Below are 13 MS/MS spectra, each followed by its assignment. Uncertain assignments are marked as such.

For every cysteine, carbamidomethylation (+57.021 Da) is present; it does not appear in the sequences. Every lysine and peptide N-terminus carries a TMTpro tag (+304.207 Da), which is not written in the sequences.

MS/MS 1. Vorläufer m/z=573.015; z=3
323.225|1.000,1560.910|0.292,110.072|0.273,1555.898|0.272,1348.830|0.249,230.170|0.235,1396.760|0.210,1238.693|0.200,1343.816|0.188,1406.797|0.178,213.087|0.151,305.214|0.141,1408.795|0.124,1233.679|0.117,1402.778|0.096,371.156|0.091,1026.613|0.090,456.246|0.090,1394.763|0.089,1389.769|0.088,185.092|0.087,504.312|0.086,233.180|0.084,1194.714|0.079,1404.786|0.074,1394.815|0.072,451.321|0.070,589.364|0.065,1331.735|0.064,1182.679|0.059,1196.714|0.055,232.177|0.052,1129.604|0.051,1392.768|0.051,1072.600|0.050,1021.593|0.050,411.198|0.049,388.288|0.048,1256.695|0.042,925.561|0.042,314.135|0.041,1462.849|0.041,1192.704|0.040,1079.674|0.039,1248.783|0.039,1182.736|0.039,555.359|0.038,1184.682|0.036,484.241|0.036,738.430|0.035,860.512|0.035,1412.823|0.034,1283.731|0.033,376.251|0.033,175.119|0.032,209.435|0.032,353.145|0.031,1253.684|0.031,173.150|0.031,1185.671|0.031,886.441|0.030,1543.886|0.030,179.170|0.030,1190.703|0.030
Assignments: no assignments
Likeliest peptide: unidentified

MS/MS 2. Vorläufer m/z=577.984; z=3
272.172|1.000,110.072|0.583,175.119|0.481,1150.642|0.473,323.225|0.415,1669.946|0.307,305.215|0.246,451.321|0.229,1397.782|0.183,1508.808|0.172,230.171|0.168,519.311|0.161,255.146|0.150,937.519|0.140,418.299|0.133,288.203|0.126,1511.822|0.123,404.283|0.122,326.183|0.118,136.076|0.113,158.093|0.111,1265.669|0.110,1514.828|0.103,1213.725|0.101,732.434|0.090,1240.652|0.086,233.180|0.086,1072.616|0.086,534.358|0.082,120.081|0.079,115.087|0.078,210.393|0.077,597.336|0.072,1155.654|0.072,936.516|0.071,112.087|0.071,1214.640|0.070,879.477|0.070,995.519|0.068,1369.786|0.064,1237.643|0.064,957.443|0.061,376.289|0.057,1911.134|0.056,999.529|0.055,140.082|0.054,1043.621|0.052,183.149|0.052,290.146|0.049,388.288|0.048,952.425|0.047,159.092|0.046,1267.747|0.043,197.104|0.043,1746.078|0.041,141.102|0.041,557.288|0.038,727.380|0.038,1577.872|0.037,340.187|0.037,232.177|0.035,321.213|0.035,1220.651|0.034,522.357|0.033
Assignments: no assignments
Likeliest peptide: none found

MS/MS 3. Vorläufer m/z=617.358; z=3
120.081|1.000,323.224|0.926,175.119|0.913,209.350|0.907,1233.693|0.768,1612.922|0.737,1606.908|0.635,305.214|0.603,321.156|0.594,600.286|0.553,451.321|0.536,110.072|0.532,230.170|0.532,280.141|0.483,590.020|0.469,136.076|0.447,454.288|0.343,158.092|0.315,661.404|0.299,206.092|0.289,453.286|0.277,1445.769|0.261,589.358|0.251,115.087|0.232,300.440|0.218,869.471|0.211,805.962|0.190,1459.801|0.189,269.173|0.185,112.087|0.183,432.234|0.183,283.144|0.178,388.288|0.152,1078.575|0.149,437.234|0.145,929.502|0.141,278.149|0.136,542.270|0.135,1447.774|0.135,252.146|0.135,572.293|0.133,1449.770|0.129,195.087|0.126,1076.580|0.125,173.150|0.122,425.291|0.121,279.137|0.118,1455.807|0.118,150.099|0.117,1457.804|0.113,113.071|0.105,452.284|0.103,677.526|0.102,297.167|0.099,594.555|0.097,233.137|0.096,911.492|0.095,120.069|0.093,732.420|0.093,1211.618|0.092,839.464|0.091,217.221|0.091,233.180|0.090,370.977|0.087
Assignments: no assignments
Likeliest peptide: no reliable match

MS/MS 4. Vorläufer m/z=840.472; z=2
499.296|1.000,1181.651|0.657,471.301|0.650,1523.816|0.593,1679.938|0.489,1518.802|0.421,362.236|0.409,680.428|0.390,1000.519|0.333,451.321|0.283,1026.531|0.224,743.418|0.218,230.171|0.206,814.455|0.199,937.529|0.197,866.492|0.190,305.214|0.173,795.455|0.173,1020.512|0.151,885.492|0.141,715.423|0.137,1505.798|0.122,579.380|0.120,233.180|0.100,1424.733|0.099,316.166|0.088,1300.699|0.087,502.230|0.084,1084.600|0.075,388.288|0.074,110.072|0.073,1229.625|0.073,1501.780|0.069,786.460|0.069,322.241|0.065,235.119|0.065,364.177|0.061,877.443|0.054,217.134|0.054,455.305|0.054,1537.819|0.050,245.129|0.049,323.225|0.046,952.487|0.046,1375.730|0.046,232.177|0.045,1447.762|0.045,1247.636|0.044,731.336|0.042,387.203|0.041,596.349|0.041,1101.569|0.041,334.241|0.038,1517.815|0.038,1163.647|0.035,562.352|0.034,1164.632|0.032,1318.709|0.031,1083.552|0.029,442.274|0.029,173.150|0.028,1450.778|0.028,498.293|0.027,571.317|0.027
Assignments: no assignments
Likeliest peptide: unassigned

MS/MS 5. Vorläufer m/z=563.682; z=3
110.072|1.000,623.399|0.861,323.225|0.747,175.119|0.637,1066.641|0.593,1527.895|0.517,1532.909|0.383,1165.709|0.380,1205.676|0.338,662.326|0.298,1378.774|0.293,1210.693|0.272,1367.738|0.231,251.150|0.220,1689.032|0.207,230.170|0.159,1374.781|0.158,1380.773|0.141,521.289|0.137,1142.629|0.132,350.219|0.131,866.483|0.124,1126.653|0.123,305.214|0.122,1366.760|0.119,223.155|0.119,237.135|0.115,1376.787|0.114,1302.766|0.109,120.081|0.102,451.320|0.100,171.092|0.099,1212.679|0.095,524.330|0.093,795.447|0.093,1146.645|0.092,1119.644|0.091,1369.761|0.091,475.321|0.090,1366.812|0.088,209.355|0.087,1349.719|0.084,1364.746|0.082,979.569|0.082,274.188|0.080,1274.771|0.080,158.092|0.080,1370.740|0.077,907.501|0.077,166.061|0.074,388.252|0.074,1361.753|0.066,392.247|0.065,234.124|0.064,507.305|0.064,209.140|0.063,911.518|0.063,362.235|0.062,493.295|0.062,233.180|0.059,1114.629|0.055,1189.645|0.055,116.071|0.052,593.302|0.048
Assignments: no assignments
Likeliest peptide: no reliable match

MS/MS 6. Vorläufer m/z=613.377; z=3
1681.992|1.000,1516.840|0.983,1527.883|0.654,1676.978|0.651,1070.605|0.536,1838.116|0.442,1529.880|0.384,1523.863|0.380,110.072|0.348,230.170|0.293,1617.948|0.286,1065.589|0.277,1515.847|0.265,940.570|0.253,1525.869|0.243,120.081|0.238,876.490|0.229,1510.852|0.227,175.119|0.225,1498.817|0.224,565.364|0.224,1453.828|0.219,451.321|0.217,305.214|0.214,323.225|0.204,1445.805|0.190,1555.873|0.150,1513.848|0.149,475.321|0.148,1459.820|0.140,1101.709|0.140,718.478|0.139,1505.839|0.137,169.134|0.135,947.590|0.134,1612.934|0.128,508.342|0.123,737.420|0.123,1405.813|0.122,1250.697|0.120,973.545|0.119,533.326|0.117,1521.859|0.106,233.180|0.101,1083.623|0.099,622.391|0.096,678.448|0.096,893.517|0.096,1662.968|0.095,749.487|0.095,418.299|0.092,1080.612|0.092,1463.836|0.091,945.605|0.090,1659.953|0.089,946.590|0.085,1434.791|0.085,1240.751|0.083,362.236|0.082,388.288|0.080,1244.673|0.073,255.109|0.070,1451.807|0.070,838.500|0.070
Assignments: no assignments
Likeliest peptide: none found

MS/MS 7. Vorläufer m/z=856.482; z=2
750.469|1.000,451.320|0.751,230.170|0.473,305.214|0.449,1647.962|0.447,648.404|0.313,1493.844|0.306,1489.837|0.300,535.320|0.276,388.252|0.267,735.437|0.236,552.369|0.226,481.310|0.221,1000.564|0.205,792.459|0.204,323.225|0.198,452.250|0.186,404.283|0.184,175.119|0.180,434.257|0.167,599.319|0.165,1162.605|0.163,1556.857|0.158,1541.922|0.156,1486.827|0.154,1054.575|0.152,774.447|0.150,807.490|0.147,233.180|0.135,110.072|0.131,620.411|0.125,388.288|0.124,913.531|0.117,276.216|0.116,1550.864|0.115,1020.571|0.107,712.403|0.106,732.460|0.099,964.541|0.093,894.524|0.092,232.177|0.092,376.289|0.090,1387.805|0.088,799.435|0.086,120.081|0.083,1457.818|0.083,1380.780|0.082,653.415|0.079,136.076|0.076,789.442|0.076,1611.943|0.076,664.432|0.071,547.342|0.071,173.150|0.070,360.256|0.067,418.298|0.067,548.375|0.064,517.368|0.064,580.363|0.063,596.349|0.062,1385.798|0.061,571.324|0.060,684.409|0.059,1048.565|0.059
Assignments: no assignments
Likeliest peptide: no peptide assigned

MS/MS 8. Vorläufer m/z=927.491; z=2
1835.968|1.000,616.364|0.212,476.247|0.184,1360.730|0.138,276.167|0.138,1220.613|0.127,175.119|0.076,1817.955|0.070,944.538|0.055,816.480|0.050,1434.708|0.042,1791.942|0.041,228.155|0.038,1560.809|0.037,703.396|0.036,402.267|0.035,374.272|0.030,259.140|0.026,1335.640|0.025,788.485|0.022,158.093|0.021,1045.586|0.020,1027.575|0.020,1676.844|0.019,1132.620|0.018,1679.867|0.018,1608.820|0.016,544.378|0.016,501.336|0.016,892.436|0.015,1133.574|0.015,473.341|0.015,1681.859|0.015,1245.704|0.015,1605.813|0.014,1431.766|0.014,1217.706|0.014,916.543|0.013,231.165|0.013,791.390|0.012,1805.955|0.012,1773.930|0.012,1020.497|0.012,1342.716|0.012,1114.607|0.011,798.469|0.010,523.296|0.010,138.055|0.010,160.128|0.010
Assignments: no assignments
Likeliest peptide: no reliable match

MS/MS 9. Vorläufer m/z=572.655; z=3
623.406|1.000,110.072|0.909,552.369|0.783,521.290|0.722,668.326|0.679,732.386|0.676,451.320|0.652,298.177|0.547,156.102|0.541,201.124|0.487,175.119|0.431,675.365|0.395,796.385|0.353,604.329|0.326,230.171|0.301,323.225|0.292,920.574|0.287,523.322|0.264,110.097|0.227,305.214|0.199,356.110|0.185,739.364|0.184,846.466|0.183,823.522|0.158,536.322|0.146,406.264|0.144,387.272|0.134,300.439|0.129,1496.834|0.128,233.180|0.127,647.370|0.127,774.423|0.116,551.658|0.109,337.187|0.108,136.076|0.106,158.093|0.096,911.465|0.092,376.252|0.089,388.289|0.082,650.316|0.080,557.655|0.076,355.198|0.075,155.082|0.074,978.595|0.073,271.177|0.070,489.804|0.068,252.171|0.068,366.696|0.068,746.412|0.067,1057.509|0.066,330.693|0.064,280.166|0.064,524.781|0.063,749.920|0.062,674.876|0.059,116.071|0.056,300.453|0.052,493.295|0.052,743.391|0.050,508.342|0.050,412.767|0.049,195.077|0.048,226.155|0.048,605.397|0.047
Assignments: no assignments
Likeliest peptide: unknown

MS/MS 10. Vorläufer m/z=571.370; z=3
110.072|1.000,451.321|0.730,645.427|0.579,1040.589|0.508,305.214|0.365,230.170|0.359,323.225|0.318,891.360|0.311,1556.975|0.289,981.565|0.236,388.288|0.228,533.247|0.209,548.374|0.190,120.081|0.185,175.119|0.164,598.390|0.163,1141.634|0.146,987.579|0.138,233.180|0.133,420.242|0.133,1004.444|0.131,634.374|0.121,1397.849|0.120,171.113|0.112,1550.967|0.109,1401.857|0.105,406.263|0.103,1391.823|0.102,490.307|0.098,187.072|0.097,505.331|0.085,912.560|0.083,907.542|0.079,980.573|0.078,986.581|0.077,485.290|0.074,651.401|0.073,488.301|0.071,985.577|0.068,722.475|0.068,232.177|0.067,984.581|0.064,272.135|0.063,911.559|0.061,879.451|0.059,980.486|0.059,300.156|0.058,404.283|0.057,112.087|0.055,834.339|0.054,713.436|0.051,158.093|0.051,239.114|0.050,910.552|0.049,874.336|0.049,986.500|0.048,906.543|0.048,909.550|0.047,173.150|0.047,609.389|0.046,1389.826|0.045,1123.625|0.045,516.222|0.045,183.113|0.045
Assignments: no assignments
Likeliest peptide: unknown

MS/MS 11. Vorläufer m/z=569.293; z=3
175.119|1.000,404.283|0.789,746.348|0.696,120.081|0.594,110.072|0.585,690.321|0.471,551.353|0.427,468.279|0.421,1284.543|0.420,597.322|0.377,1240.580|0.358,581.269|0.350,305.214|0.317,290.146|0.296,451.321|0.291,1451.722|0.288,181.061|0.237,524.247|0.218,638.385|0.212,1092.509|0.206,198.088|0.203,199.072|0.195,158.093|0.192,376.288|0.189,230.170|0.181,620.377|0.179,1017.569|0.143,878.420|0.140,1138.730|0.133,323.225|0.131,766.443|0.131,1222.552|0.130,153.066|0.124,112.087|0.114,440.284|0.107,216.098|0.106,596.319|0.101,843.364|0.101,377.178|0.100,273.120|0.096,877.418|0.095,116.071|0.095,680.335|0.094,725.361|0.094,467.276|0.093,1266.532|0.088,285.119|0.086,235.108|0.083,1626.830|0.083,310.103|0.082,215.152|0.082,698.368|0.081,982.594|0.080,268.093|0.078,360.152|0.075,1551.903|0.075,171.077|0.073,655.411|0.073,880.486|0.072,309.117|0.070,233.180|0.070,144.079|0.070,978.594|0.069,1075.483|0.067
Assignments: no assignments
Likeliest peptide: no confident match

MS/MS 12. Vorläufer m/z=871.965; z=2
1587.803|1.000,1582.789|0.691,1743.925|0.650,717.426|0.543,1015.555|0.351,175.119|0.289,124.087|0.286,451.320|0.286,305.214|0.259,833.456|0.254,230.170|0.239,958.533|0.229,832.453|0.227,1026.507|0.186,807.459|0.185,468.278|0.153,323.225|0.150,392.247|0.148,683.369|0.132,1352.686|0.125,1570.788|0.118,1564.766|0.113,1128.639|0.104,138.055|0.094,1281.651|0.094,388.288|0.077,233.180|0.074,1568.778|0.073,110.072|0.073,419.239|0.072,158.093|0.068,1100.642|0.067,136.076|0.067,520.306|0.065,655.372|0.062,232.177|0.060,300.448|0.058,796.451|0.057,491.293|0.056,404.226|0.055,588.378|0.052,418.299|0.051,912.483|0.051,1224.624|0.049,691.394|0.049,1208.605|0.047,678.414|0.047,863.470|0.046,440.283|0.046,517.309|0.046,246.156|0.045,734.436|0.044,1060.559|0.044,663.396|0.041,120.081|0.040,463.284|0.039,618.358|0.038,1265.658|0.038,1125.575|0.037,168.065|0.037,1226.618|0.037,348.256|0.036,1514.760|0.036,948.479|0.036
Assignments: no assignments
Likeliest peptide: unassigned

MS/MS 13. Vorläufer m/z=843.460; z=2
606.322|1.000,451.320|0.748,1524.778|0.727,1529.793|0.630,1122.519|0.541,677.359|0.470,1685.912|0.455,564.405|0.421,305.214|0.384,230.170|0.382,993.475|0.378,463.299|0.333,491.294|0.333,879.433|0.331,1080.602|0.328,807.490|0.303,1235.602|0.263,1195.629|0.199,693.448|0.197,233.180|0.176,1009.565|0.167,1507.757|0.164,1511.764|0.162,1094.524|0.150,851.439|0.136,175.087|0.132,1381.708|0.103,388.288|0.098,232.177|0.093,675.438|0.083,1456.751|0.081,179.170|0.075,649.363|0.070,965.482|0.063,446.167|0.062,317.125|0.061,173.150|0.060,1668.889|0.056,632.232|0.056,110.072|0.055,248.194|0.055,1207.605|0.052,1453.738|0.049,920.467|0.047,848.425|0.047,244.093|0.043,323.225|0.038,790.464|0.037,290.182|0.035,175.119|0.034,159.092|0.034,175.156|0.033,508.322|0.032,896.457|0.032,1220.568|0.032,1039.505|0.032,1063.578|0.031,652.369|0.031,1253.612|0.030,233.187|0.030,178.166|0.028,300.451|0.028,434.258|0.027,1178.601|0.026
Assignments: no assignments
Likeliest peptide: unassigned

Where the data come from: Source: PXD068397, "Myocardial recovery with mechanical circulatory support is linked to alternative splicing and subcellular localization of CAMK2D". Species sampled: Homo sapiens. Protease: trypsin. What were the spectra measured on? Q Exactive HF-X. Note that fragments of known charge are reported as if singly charged.